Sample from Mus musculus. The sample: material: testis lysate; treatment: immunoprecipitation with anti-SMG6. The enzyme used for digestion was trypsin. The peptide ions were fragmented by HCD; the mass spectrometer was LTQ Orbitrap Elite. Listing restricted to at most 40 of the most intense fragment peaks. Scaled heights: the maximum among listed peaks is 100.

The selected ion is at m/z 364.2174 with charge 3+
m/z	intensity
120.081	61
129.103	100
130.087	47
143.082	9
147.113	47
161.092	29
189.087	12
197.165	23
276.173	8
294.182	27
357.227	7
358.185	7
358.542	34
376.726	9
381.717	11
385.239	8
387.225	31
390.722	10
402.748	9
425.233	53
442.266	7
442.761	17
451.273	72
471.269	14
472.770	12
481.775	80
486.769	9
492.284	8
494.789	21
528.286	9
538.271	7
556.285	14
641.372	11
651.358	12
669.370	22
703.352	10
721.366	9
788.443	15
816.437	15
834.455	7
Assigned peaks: 147.113 y1, 294.182 y2, 492.284 y4, 381.717 y6(2+), 425.233 y7(2+), 481.775 y8(2+), 472.770 b8(2+), 129.103 y1-H2O, 130.087 y1-NH3, 276.173 y2-H2O, 390.722 b7-NH3(2+), 358.542 precursor-NH3(3+), 357.227 int(ISR), 358.185 int(SRN), 471.269 int(ISRN), 120.081 imm(F)
Likeliest peptide: KISRNPTFK
Match probability: 99%
Other possibilities: none close
Chemical formula: C49H83N15O13
Monoisotopic mass: 1089.6295 Da
Precursor error: +0.8 ppm
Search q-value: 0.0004
Protein: Cell growth-regulating nucleolar protein (Lyar, Q08288)
Protein positions: 370-378
Species: Mus musculus
Order not shown by the fragments: R4-N5, P6-T7